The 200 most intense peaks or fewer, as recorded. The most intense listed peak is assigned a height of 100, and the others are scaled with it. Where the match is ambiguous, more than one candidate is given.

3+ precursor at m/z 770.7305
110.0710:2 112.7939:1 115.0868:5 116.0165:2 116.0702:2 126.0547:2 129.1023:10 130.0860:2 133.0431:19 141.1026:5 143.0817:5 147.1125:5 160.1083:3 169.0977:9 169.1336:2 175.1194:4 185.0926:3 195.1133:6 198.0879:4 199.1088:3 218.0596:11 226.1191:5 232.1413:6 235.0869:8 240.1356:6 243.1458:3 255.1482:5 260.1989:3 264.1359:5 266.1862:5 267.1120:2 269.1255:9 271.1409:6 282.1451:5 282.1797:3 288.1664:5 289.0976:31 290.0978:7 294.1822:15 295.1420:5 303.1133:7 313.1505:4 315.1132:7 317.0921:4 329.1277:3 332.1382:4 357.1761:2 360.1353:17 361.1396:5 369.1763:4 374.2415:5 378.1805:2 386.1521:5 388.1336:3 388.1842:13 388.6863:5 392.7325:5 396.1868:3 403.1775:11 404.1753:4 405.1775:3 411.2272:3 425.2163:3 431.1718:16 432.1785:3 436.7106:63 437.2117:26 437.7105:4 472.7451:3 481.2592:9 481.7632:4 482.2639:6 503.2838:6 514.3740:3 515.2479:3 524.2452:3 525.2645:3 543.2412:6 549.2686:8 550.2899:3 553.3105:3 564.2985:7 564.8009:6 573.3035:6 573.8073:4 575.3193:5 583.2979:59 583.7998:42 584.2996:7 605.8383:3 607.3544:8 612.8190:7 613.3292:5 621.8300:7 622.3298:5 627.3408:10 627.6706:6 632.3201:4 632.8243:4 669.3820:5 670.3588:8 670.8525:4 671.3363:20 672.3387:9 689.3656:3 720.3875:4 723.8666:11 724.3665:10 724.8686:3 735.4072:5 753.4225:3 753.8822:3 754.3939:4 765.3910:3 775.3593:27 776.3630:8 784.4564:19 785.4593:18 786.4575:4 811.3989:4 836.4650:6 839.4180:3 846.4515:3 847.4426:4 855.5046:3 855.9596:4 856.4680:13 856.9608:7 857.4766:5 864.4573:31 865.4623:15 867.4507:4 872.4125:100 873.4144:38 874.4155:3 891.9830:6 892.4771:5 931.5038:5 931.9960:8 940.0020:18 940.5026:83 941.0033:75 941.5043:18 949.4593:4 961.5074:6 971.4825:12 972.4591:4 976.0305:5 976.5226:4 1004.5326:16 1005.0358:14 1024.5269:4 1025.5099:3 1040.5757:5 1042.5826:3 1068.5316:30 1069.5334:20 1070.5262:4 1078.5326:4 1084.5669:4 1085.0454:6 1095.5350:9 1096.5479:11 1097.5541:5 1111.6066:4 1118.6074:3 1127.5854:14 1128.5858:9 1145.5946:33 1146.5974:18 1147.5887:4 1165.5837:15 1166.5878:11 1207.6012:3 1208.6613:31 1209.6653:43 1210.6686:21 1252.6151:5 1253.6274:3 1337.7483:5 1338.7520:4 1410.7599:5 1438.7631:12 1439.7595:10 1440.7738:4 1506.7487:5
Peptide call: KIEHVQEPPSPPVPPESTEGR
Match probability: 99%
Formula: C101H160N28O34
Precursor error: +1.9 ppm
Matched intensity: 46%
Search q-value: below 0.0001
Protein's organism: Toxoplasma gondii
Precursor neutral mass: 2309.170 Da
Matched peaks: 872.4125 y8; 436.7106 y8^2; 583.2979 y11^2; 583.7998 y11^2+i; 873.4144 y8+i; 1145.5946 b10; 864.4573 b7; 1068.5316 y10; 775.3593 y7; 437.2117 y8^2+i; 1069.5334 y10+i; 1146.5974 b10+i; 1165.5837 y11; 294.1822 internal PPV; 865.4623 b7+i; 1127.5854 b10-18; 388.1842 y7^2; 1438.7631 b13; 971.4825 y9; 723.8666 y14^2; 1166.5878 y11+i; 724.3665 y14^2+i; 1439.7595 b13+i; 1128.5858 b10-18+i; 481.2592 b8^2; 607.3544 b5; 776.3630 y7+i; 549.2686 y5; 670.3588 b12^2; 584.2996 y11^2+2i; 621.8300 b11^2; 612.8190 b11-18^2; 564.2985 b10-18^2; 232.1413 y2; 573.3035 b10^2; 961.5074 b8; 195.1133 internal PP; 564.8009 b10-18^2+i; 836.4650 a7; 282.1451 internal PPS; 575.3193 internal PPSPPV; 1252.6151 y12; 264.1359 internal PPS-18; 388.6863 y7^2+i; 735.4072 b6; 622.3298 b11^2+i; 847.4426 b7-17; 175.1194 y1; 481.7632 b8^2+i; 573.8073 b10^2+i; 1440.7738 b13+2i; 437.7105 y8^2+2i; 1253.6274 y12+i; 724.8686 y14^2+2i; 874.4155 y8+2i; 846.4515 b7-18; 185.0926 internal PS; 472.7451 b8-17^2; 357.1761 internal VQE; 110.0710 H immonium

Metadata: Sampled organism(s): Toxoplasma gondii ME49. Sample details: strain: ME49; extract: in-gel tryptic digest. Proteolysis: trypsin. The instrument used was Orbitrap Eclipse.